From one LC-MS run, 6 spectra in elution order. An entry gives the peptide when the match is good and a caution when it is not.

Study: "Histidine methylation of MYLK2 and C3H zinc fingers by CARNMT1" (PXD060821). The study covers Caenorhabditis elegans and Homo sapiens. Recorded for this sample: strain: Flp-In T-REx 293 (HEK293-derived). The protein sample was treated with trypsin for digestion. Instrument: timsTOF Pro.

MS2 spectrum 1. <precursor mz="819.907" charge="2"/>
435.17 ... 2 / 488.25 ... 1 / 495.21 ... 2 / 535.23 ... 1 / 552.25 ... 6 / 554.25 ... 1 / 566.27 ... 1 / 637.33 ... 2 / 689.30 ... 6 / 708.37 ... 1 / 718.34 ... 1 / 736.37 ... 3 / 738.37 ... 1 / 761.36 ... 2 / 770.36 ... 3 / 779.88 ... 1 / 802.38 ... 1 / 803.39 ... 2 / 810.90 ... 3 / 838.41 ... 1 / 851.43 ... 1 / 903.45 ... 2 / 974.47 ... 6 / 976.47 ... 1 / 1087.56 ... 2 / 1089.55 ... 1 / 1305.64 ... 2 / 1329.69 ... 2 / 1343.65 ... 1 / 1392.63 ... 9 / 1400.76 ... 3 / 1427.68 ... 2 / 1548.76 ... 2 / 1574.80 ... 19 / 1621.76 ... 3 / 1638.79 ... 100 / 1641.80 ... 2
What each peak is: 689.30: y(6)+, 802.38: y(7)+, 903.45: y(8)+, 974.47: y(9)+, 1305.64: y(11)+, 770.36: y(13)++, 552.25: b(4)+, 736.37: b(6)+, 1087.56: b(9)+, 488.25: y(5)-CH4SO+, 738.37: y(13)-CH4SO++, 761.36: y(13)-H2O++, 708.37: a(6)+, 810.90: parent-H2O++, 1638.79: parent+
Candidates, best first:
1. VFSW[+31.9898]LATLHGSNM[+15.9949]K 0.85
2. something unlisted 0.15
Modified residues: dioxidation on W4 and oxidation on M13; Intensity explained: 70%; From protein: Cytochrome c oxidase subunit 1 (MT-CO1, P00395)

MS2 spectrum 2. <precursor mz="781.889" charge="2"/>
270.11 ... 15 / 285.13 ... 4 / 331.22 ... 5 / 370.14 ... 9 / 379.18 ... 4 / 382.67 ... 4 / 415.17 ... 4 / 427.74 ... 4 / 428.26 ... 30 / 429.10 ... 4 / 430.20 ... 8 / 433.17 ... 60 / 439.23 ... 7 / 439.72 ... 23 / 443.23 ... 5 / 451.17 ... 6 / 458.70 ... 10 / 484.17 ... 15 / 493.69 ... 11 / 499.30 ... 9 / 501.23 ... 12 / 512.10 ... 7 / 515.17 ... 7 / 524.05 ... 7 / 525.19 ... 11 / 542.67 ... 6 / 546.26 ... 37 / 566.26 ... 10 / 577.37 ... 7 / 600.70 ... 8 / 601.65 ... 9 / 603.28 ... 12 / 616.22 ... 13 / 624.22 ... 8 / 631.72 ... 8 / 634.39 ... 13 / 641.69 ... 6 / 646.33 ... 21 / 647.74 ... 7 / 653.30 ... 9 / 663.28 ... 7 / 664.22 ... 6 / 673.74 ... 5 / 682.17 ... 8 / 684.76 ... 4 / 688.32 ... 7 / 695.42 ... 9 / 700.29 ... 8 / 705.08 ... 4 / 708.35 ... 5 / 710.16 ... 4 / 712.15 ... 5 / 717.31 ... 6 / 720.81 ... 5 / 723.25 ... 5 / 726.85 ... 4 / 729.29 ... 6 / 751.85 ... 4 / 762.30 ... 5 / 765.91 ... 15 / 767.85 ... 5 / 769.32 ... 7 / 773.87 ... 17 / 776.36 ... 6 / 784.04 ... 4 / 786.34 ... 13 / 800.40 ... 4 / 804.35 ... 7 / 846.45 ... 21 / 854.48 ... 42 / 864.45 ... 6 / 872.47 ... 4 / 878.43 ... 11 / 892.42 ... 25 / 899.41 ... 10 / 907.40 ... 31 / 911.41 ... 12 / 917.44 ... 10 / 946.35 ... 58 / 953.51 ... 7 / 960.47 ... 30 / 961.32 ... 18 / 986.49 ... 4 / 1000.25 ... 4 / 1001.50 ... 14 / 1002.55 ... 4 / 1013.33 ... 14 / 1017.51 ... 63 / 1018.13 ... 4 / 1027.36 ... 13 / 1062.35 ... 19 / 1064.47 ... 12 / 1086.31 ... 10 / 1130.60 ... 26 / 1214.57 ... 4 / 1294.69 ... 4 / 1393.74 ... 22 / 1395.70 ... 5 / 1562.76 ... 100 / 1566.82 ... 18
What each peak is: 428.26: y(4)+, 499.30: y(5)+, 646.33: y(6)+, 846.45: y(8)+, 960.47: y(9)+, 1017.51: y(10)+, 1130.60: y(11)+, 270.11: b(2)+, 433.17: b(3)+, 546.26: b(4)+, 603.28: b(5)+, 717.31: b(6)+, 804.35: b(7)+, 917.44: b(8)+, 1064.47: b(9)+, 695.42: y(7)-CH4SO+, 415.17: b(3)-H2O+, 700.29: b(6)-NH3+, 786.34: b(7)-H2O+, 1214.57: b(11)-H2O+, 776.36: a(7)+, 1562.76: parent+
Candidates, best first:
1. [+26.0157]-ENYLGNSLM[+15.9949]APVGR 0.90
Modified residues: an acetaldehyde adduct on the N-terminus and oxidation on M9; Intensity explained: 40%; From protein: Multiple myeloma tumor-associated protein 2 (MMTAG2, Q9BU76)

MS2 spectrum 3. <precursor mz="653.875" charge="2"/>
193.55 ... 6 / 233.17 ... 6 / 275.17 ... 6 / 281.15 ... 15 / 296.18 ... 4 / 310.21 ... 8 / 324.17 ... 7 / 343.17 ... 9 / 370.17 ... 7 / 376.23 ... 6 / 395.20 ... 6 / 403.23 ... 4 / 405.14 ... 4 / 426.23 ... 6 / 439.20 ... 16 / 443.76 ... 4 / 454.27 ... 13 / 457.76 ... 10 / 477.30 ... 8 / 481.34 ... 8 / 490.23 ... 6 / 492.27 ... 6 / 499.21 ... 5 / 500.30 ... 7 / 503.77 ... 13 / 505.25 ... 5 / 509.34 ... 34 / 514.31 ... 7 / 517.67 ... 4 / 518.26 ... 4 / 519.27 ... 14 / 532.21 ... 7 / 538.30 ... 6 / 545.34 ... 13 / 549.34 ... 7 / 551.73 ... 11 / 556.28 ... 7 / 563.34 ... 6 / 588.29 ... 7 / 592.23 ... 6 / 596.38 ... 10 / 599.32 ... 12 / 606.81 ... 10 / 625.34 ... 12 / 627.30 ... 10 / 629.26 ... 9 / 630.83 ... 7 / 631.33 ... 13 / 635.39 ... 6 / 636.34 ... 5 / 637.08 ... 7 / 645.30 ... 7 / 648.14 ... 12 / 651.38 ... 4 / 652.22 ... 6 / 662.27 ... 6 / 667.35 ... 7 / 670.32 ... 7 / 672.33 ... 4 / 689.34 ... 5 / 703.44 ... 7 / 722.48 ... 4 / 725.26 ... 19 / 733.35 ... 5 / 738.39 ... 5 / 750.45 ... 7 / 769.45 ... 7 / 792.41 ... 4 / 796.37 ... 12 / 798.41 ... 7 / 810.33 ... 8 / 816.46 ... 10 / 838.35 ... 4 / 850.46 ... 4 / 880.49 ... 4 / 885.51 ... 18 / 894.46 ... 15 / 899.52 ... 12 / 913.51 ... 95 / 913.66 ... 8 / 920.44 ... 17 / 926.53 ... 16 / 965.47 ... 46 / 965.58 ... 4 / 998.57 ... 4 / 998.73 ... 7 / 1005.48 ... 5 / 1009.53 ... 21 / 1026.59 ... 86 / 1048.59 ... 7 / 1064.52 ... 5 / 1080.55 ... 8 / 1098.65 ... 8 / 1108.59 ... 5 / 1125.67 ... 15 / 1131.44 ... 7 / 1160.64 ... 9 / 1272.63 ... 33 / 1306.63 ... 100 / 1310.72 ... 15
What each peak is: 281.15: y(2)+, 798.41: y(7)+, 509.34: b(5)+, 596.38: b(6)+, 750.45: b(8)+, 913.51: b(9)+, 1026.59: b(10)+, 1125.67: b(11)+, 563.34: b(11)++, 1160.64: y(11)-H2O+, 635.39: b(7)-H2O+, 885.51: a(9)+
Candidates, best first:
1. KAPLVSGPYIVY 0.99
Modified residues: none; Intensity explained: 27%; From protein: Breast cancer metastasis-suppressor 1 (BRMS1, Q9HCU9)

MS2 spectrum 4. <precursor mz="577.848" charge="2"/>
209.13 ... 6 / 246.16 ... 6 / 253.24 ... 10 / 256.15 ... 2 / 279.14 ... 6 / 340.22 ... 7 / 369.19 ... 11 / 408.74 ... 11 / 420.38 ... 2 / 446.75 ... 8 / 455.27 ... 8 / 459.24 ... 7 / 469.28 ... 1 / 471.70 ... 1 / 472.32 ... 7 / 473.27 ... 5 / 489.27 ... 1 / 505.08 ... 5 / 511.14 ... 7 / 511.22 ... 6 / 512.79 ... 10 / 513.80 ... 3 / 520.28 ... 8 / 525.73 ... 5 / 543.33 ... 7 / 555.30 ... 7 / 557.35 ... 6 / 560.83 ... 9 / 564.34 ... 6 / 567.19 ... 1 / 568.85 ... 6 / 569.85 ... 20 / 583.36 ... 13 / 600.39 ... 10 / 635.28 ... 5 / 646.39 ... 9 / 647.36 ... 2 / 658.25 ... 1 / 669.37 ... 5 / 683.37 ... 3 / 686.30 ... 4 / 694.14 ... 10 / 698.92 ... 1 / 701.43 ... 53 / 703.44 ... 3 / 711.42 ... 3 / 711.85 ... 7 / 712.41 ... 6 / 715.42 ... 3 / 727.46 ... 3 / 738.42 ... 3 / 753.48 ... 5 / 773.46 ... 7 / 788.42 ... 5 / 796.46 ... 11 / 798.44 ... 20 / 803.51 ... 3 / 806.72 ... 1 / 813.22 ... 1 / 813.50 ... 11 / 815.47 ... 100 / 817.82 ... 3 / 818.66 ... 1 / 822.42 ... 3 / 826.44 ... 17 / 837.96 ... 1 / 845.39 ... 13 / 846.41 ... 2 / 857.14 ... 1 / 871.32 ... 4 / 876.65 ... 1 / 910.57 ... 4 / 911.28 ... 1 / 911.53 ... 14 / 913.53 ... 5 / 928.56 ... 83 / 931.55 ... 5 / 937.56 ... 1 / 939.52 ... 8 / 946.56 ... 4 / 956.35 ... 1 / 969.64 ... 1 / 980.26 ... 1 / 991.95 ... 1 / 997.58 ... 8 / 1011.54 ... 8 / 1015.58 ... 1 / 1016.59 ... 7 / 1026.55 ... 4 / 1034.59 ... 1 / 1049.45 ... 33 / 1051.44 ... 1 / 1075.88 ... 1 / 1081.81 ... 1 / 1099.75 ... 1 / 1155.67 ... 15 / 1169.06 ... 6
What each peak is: 246.16: y(2)+, 472.32: y(4)+, 600.39: y(5)+, 701.43: y(6)+, 815.47: y(7)+, 928.56: y(8)+, 1015.58: y(9)+, 340.22: b(3)+, 683.37: b(6)+, 796.46: b(7)+, 583.36: y(5)-NH3+, 798.44: y(7)-NH3+, 911.53: y(8)-NH3+, 997.58: y(9)-H2O+, 209.13: b(2)-H2O+, 568.85: parent-H2O++
Candidates, best first:
1. [+26.0157]-LSINTQLLAR 0.85
2. something unlisted 0.15
Modified residues: an acetaldehyde adduct on the N-terminus; Intensity explained: 45%; From protein: Dimethyladenosine transferase (DIMT1, Q9UNQ2)

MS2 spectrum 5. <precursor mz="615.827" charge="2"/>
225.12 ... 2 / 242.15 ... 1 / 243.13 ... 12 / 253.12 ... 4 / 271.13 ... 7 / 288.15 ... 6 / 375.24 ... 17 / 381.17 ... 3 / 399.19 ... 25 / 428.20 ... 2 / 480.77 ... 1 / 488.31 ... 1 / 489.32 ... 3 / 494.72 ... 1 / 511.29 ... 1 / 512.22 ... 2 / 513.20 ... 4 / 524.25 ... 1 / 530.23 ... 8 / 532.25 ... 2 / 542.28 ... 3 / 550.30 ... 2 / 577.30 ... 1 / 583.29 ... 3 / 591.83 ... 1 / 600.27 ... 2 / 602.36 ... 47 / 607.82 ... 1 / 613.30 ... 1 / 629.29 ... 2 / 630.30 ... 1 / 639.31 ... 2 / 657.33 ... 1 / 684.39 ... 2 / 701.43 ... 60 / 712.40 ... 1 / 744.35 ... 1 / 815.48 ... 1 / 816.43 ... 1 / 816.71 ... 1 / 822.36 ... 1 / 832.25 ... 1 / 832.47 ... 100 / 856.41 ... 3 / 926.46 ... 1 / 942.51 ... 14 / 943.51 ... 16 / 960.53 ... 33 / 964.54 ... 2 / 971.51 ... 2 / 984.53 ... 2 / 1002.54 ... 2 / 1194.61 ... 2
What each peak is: 375.24: y(3)+, 488.31: y(4)+, 602.36: y(5)+, 701.43: y(6)+, 832.47: y(7)+, 960.53: y(8)+, 480.77: y(8)++, 271.13: b(2)+, 399.19: b(3)+, 530.23: b(4)+, 629.29: b(5)+, 856.41: b(7)+, 684.39: y(6)-NH3+, 942.51: y(8)-H2O+, 943.51: y(8)-NH3+, 253.12: b(2)-H2O+, 381.17: b(3)-H2O+, 512.22: b(4)-H2O+, 513.20: b(4)-NH3+, 243.13: a(2)+, 242.15: int LQ
Candidates, best first:
1. [+42.0106]-DLQMVNISLR 0.45
2. something unlisted 0.55

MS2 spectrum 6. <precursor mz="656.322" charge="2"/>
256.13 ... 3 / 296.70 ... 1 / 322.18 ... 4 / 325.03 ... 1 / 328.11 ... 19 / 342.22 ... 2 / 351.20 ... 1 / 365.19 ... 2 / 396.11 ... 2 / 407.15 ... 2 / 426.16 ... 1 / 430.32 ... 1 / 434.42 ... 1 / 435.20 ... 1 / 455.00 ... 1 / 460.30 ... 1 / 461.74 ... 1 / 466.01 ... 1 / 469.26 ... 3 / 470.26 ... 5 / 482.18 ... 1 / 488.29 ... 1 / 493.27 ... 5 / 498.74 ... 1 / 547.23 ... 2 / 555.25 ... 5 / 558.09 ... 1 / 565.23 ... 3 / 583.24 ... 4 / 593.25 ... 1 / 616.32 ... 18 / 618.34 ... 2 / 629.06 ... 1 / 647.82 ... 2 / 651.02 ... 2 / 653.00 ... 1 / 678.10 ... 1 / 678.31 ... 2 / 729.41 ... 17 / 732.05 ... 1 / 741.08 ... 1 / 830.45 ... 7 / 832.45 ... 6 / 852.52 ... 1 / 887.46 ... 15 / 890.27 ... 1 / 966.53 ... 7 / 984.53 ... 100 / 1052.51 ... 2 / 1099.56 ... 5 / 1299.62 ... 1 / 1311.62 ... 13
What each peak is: 322.18: y(2)+, 469.26: y(3)+, 616.32: y(4)+, 729.41: y(5)+, 830.45: y(6)+, 984.53: y(8)+, 1099.56: y(9)+, 328.11: b(3)+, 482.18: b(5)+, 583.24: b(6)+, 966.53: y(8)-H2O+, 407.15: b(4)-H2O+, 565.23: b(6)-H2O+, 678.31: b(7)-H2O+, 647.82: parent-NH3++, 256.13: int PGT
Candidates, best first:
1. [+26.0157]-EGDPGTIFFFR 0.90
Modified residues: an acetaldehyde adduct on the N-terminus; Intensity explained: 69%; From protein: Required for meiotic nuclear division protein 1 homolog (RMND1, Q9NWS8)